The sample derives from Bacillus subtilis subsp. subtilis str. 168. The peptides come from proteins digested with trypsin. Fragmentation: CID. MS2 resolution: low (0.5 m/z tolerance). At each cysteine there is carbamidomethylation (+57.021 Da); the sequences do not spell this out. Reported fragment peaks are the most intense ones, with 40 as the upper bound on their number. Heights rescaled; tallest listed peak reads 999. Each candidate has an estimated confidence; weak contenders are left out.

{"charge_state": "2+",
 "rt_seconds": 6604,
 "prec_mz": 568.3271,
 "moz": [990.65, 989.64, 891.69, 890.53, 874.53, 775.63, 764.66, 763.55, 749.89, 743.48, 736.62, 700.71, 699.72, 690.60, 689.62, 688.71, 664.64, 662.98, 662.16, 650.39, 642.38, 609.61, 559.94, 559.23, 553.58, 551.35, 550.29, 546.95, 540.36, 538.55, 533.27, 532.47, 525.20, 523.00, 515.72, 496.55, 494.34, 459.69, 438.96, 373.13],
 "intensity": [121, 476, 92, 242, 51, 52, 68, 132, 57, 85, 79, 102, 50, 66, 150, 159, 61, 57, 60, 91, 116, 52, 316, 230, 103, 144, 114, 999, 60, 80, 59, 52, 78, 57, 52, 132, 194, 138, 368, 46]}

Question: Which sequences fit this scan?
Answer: (+43.01)-TDLLRTFVK, highly likely

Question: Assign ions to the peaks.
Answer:
373.13  b3
438.96  y7++
494.34  y4
496.55  y8++
559.23  parent-H2O++
642.38  b5
650.39  y5
743.48  b6
763.55  y6
764.66  y6 isotope
890.53  b7
891.69  b7 isotope
989.64  b8
990.65  b8 isotope

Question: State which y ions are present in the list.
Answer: y4, y5, y6, y7 and y8.